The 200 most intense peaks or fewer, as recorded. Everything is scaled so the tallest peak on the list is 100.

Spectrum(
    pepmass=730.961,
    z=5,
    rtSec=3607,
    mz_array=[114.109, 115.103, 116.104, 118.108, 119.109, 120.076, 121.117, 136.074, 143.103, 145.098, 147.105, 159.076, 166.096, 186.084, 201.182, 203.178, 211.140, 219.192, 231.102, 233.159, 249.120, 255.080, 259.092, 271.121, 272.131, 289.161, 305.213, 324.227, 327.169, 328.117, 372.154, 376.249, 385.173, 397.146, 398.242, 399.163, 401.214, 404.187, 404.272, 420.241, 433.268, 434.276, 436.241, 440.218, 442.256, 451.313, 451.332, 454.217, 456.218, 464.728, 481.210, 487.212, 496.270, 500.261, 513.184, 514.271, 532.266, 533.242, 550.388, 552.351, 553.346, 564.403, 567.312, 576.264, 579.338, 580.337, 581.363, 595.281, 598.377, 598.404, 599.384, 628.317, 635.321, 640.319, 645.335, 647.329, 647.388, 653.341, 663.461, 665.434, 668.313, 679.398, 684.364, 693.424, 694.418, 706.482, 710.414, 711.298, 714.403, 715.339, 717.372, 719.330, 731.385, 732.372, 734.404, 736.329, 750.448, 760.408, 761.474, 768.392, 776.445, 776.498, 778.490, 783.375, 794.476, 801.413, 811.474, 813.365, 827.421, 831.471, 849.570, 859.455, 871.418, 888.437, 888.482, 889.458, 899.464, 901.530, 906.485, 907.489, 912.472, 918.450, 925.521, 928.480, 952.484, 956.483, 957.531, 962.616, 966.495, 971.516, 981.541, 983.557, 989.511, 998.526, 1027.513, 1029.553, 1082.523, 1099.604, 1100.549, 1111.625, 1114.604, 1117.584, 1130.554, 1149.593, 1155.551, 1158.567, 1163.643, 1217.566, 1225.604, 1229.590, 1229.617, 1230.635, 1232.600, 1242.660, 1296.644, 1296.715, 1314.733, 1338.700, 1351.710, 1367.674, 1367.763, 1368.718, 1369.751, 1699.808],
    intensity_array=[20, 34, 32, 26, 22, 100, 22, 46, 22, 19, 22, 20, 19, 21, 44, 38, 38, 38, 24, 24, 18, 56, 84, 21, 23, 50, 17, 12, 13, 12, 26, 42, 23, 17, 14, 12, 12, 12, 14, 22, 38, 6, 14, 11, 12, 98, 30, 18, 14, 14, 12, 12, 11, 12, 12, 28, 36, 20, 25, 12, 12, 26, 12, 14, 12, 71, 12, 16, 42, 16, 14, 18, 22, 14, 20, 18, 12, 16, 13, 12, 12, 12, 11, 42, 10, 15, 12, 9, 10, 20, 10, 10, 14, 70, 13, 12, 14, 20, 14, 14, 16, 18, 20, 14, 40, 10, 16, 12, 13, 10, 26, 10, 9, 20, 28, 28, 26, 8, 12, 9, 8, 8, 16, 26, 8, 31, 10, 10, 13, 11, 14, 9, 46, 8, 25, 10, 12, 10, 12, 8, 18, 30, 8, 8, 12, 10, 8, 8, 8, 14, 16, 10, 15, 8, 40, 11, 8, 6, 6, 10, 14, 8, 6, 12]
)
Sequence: (itraq8)-AGFLTMGENAAPLIFTEFGFDQTGVSIQDNR - high
Chemical formula: C156[13C]7H248N41[15N]O51S
Explained intensity: 25%
Bond coverage: 15 of 30
Order not shown by the fragments: G7-N9, P12-F20, D21-Q22, G24-S26, I27-Q28, N30-R31
Fragment assignments: 289.16 is y2, 404.19 is y3, 645.34 is y5, 888.44 is y8, 989.51 is y9, 1232.60 is y11, 376.25 is b1, 433.27 is b2, 580.34 is b3, 693.42 is b4, 794.48 is b5, 925.52 is b6, 1225.60 is b9, 1296.64 is b10, 1367.67 is b11, 272.13 is y2-NH3, 628.32 is y5-NH3, 715.34 is y6-NH3, 871.42 is y8-NH3, 1100.55 is y10-NH3, 783.38 is y14-H2O^2, 776.45 is b5-H2O, 552.35 is a3, 324.23 is internal PLI, 372.15 is internal GENA, 481.21 is internal EFGF, 305.21 is intact tag, 114.11 is reporter, 115.10 is reporter, 116.10 is reporter, 118.11 is reporter, 119.11 is reporter, 121.12 is reporter

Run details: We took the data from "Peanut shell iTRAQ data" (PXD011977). Sample species: Arachis hypogaea. The sample was digested using trypsin. Source instrument: TripleTOF 5600.